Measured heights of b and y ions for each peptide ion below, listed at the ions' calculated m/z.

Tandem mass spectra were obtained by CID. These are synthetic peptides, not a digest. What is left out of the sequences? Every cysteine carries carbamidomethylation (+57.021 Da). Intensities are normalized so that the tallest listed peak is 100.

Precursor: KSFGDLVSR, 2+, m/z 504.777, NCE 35
(175.119, 2) (y_1),(216.134, 5) (b_2),(262.151, 4) (y_2),(361.219, 5) (y_3)
(363.203, 1) (b_3),(397.214, 2) (y_7 2+),(420.224, 1) (b_4),(474.303, 32) (y_4)
(535.251, 12) (b_5),(589.330, 6) (y_5),(646.352, 24) (y_6),(648.335, 2) (b_6)
(747.404, 3) (b_7),(793.420, 46) (y_7),(834.436, 2) (b_8),(880.452, 100) (y_8)

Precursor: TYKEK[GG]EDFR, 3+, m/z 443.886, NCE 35
(265.118, 6) (b_2),(322.187, 9) (y_2),(382.701, 4) (b_5 2+),(404.701, 5) (y_5 2+)
(437.214, 5) (y_3),(469.222, 2) (y_6 2+),(504.735, 7) (b_7 2+),(522.256, 1) (b_4)
(533.270, 100) (y_7 2+),(566.257, 9) (y_4),(614.801, 17) (y_8 2+)

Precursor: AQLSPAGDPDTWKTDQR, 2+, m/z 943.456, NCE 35
(303.178, 11) (y_2),(400.219, 3) (b_4),(519.252, 3) (y_4),(525.254, 1) (y_8 2+)
(568.309, 2) (b_6),(573.781, 2) (y_9 2+),(647.347, 4) (y_5),(695.323, 1) (y_12 2+)
(734.857, 3) (b_14 2+),(740.357, 23) (b_8),(743.850, 24) (y_13 2+),(787.366, 14) (y_14 2+)
(833.426, 4) (y_6),(843.908, 12) (y_15 2+),(907.937, 2) (y_16 2+),(934.474, 25) (y_7)
(952.437, 1) (b_10),(1049.501, 1) (y_8),(1146.554, 100) (y_9),(1239.564, 2) (b_12)
(1261.581, 4) (y_10),(1318.602, 7) (y_11),(1367.659, 1) (b_13),(1389.639, 2) (y_12)
(1468.707, 2) (b_14),(1486.692, 20) (y_13),(1573.724, 4) (y_14),(1583.734, 26) (b_15)
(1686.808, 2) (y_15),(1711.792, 1) (b_16)

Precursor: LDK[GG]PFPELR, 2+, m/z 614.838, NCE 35
(257.653, 1) (y_4 2+),(284.658, 3) (b_4 2+),(288.203, 10) (y_2),(358.192, 4) (b_5 2+)
(417.246, 2) (y_3),(471.256, 58) (b_3),(500.782, 63) (y_7 2+),(514.298, 18) (y_4)
(558.296, 10) (y_8 2+),(661.367, 5) (y_5),(715.377, 9) (b_5),(758.420, 100) (y_6)
(941.473, 6) (b_7),(1000.557, 1) (y_7),(1054.557, 2) (b_8)